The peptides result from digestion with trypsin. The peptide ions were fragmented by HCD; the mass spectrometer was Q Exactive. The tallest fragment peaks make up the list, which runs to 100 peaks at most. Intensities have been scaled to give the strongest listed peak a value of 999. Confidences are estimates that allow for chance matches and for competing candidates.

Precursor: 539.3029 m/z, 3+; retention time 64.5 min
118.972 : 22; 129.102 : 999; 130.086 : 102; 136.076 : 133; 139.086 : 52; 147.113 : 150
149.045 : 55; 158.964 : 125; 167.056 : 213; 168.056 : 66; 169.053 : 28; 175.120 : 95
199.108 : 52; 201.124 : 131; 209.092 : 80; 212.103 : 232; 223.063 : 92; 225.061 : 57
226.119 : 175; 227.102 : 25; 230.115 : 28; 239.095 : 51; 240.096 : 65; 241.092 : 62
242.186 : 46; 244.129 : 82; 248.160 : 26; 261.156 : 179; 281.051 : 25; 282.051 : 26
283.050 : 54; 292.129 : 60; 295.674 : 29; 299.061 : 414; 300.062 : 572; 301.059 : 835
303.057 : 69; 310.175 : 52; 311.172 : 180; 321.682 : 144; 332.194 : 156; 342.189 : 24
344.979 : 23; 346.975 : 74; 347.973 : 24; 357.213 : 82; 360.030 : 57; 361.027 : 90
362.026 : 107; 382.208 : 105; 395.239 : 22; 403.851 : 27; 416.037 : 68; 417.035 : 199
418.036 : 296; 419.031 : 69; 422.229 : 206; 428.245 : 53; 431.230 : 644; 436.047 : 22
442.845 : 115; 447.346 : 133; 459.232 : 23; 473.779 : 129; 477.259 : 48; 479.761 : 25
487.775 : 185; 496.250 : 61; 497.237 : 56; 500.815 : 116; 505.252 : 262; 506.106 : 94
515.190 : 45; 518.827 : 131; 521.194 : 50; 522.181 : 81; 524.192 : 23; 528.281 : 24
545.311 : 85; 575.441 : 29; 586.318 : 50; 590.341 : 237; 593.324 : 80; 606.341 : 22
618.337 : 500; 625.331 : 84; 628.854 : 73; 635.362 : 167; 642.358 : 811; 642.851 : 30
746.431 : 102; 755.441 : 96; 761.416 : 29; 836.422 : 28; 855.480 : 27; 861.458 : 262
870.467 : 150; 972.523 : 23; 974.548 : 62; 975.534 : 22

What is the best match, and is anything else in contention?
GRGAYLKDIPNVANK
Conf.: very strong

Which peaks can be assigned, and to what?
147.113 y(1) | 261.156 y(2) | 332.194 y(3) | 642.358 y(6) | 321.682 y(6) 2+ | 755.441 y(7) | 870.467 y(8) | 342.189 b(4) | 505.252 b(5) | 618.337 b(6) | 746.431 b(7) | 861.458 b(8) | 431.230 b(8) 2+ | 974.548 b(9) | 487.775 b(9) 2+ | 593.324 b(11) 2+ | 642.851 b(12) 2+ | 129.102 y(1)-H2O | 130.086 y(1)-NH3 | 244.129 y(2)-NH3 | 528.281 y(5)-NH3 | 625.331 y(6)-NH3 | 628.854 y(11)-H2O 2+ | 422.229 b(8)-H2O 2+ | 477.259 a(5) | 590.341 a(6) | 292.129 GAY internal | 311.172 PNV internal | 357.213 LKD internal | 382.208 PNVA internal | 496.250 PNVAN internal | 136.076 immonium Y

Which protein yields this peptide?
DEK domain-containing chromatin-associated protein 3 (DEK3, Q9SUA1), residues 346 to 360; number of other genes with the same peptide: 4.

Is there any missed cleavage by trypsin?
Missed sites: 2, after R2 and K7.